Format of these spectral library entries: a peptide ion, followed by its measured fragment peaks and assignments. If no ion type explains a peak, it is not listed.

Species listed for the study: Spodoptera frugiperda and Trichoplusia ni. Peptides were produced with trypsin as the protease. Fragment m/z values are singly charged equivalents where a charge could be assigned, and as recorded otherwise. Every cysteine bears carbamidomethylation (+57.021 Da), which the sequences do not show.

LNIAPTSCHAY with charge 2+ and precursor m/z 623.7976
110.072 8 Imm-H
157.134 2 internal IA-CO
185.129 2 internal IA
199.108 2 internal PT
200.139 12 a2
209.104 7 internal HA
211.108 13 b2-NH3
228.134 100 b2
298.097 5 internal CH
299.171 6 internal NIA
313.224 2 a3
324.189 2 b3-NH3
341.218 19 b3
369.135 3 internal CHA
385.129 3 internal SCH
390.177 13 y3
412.256 1 b4
446.170 2 internal PTSC
456.167 5 internal SCHA
550.210 3 y4
583.229 11 internal PTSCH
637.241 6 y5
654.265 17 internal PTSCHA
738.286 3 y6
817.328 4 y7-H2O
835.340 33 y7
857.411 5 b8
888.366 2 y8-H2O
906.376 10 y8
1019.461 2 y9
Confidence: 99%